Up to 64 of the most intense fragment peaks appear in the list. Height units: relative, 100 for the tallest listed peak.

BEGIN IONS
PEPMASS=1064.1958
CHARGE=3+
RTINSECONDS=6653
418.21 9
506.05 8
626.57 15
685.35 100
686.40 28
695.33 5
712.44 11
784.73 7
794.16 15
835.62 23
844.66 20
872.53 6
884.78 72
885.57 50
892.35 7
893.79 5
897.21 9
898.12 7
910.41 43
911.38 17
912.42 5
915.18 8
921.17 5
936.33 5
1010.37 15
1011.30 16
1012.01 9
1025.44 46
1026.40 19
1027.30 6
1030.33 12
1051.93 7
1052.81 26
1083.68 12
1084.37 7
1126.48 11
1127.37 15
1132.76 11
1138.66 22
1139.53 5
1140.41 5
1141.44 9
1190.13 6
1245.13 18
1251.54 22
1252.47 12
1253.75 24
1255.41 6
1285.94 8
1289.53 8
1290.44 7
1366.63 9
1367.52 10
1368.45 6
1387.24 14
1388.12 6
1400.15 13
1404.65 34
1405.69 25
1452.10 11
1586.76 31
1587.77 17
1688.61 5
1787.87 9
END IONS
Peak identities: 418.21 [y4+], 626.57 [b9++], 685.35 [y7+], 686.40 [y7+ 13C], 712.44 [b11++], 835.62 [b13-H2O++], 844.66 [b13++], 884.78 [y16++], 892.35 [y9-H2O+], 893.79 [b14++], 897.21 [b6+], 910.41 [y9+], 911.38 [y9+ 13C], 1010.37 [b7+], 1025.44 [y10+], 1026.40 [y10+ 13C], 1083.68 [b17++], 1126.48 [y11+], 1138.66 [b8+], 1139.53 [b8+ 13C], 1141.44 [b18++], 1251.54 [b9+], 1252.47 [b9+ 13C], 1253.75 [b20++], 1289.53 [y12+], 1290.44 [y12+ 13C], 1366.63 [b10+], 1367.52 [b10+ 13C], 1387.24 [b23++], 1404.65 [y13+], 1452.10 [b24++], 1586.76 [b12+], 1587.77 [b12+ 13C]
Potential peptides:
1) [+229.1629]-AEPQELLQLDGYTVDYTDPQPGLEGGR - 0.99
Precursor error: -0.4 ppm
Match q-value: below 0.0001
Source protein: Calcium-dependent secretion activator 1 (Cadps, Q80TJ1)
Location: 562-588
Neutral mass: 3189.566 Da

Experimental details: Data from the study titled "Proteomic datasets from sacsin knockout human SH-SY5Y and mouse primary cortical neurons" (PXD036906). The specimen is from Mus musculus. The protease here was trypsin. Fragmentation | CID. Expect fragment mass errors of up to 0.5 m/z.